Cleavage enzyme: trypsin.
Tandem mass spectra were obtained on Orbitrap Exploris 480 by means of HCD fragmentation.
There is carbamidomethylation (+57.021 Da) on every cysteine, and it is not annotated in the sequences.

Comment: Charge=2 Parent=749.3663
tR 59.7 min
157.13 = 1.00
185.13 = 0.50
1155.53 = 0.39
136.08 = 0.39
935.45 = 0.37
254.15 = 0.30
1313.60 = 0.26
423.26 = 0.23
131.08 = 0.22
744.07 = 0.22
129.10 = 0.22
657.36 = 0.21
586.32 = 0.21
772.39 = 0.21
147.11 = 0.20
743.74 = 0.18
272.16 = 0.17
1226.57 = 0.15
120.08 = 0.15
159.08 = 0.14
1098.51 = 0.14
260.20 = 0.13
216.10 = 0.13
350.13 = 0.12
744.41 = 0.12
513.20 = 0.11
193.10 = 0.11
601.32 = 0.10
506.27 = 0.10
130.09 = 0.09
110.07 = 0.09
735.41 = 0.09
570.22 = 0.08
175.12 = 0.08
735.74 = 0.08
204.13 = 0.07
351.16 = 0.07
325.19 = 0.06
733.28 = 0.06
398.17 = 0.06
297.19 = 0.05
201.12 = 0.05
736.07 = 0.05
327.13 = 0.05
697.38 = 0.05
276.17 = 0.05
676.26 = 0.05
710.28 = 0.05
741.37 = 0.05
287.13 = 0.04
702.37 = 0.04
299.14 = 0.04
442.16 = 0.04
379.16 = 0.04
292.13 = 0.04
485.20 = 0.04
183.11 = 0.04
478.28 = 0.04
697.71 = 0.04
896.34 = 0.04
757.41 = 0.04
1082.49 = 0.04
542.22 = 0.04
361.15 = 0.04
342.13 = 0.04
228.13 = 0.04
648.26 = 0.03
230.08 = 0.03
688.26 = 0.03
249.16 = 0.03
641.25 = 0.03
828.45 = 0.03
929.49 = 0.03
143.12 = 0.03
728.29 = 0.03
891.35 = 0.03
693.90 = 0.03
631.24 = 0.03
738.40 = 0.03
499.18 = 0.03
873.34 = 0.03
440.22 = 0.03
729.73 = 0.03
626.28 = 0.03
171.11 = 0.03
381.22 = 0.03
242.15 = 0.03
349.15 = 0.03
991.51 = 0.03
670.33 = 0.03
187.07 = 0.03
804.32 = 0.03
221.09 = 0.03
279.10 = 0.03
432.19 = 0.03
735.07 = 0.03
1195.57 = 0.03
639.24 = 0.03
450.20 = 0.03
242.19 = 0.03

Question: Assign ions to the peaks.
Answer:
147.11: y1+ +K
260.20: y2+ +L
423.26: y3+ +Y
586.32: y4+ +Y
657.36: y5+ +A
772.39: y6+ +D
935.45: y7+ +Y
1098.51: y8+ +Y
1155.53: y9+ +G
1226.57: y10+ +A
1313.60: y11+ +S
185.13: b2+ +AL
272.16: b3+ +S
129.10: y1-H2O+
130.09: y1-NH3+
242.19: y2-H2O+
254.15: b3-H2O+
325.19: b4-H2O+
157.13: a2+
131.08: int(SA-CO)
159.08: int(SA)
183.11: int(LS-H2O)
187.07: int(DA)
193.10: int(GY-CO)
201.12: int(LS)
216.10: int(SAG)
221.09: int(GY)
279.10: int(YD)
292.13: int(AGY)
299.14: int(YY-CO)
327.13: int(YY)
350.13: int(YDA)
379.16: int(SAGY)
398.17: int(AYY)
440.22: int(YYL)
442.16: int(YYD)
499.18: int(GYYD)
513.20: int(YYDA)
136.08: immonium Y

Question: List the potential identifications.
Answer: ALSAGYYDAYYLK
Confidence: 99%
Close rivals: n/a